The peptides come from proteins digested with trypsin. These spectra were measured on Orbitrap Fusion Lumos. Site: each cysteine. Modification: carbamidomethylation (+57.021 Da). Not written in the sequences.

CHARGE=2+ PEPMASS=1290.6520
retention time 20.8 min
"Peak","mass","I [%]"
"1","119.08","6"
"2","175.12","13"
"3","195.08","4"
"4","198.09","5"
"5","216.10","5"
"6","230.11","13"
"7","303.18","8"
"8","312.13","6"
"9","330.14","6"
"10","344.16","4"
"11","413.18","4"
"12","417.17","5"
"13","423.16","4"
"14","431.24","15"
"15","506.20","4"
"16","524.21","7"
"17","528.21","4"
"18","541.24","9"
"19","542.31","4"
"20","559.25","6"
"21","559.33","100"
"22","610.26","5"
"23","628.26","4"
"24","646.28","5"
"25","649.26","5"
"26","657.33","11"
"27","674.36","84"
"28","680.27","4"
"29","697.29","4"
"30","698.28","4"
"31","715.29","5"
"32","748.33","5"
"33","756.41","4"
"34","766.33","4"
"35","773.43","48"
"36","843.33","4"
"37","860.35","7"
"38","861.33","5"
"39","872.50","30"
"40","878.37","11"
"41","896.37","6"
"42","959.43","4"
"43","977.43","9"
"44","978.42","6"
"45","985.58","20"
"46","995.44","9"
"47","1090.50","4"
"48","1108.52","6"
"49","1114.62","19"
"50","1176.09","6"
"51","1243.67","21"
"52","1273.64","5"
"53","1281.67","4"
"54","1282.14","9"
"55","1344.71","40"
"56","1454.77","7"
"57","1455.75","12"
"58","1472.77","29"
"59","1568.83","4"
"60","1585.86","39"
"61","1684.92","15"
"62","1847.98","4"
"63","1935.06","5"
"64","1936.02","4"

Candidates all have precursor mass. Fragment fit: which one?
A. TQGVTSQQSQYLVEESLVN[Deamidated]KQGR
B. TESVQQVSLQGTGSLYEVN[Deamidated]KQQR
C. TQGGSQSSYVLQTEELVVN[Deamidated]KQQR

C, i.e. TQGGSQSSYVLQTEELVVN[Deamidated]KQQR.

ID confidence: 99%
What each peak is: 175.12 (y1) | 198.09 (internal SQ-18) | 216.10 (internal SQ) | 230.11 (b2) | 303.18 (y2) | 330.14 (internal QGGS) | 344.16 (b4) | 413.18 (b5-18) | 431.24 (y3) | 541.24 (b6-18) | 542.31 (y4-17) | 559.25 (b6) | 559.33 (y4) | 646.28 (b7) | 657.33 (y5-17) | 674.36 (y5) | 715.29 (b8-18) | 773.43 (y6) | 872.50 (y7) | 878.37 (b9-18) | 896.37 (b9) | 977.43 (b10-18) | 978.42 (b10-17) | 985.58 (y8) | 995.44 (b10) | 1108.52 (b11) | 1114.62 (y9) | 1176.09 (y21^2+) | 1243.67 (y10) | 1282.14 (p-17^2+) | 1344.71 (y11) | 1454.77 (y12-18) | 1455.75 (y12-17) | 1472.77 (y12) | 1568.83 (y13-17) | 1585.86 (y13) | 1684.92 (y14) | 1847.98 (y15)